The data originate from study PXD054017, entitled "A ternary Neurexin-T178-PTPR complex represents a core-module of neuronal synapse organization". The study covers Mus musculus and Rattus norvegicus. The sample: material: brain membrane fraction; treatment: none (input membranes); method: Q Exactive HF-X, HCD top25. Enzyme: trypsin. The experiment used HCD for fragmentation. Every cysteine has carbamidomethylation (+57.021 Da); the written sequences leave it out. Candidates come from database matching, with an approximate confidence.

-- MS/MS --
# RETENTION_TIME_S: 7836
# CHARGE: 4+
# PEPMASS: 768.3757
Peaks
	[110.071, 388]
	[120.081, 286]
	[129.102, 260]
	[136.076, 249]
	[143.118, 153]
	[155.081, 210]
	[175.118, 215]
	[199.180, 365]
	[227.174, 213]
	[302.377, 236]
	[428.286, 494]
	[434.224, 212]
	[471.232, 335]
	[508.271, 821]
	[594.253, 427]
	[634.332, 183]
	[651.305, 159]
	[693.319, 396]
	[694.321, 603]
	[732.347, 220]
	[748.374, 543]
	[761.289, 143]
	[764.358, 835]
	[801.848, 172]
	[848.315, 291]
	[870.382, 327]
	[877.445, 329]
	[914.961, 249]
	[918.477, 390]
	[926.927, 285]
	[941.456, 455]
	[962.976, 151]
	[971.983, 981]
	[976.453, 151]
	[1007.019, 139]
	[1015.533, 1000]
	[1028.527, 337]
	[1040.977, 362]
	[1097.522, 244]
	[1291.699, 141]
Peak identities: 434.22: y(4); 594.25: y(5); 693.32: y(6); 764.36: y(7); 877.45: y(8); 1007.02: y(17)^2+; 761.29: b(6); 848.32: b(7); 801.85: b(13)^2+; 870.38: b(14)^2+; 926.93: b(15)^2+; 976.45: b(16)^2+; 651.31: b(16)^3+; 1040.98: b(17)^2+; 694.32: b(17)^3+; 1097.52: b(18)^2+; 129.10: y(1)-H2O; 199.18: internal-LL-CO; 227.17: internal-LL; 110.07: imm(H); 136.08: imm(Y)
Top candidate: DRMDENSPLMYHIHLVELLAVCTEGK - 99%
Formula: C132H212N36O42S3 | Backbone bonds with an ion: 13 of 25 | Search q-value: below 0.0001 | Order taken from the database: D1-N6, P8-L9, M10-I13, T23-K26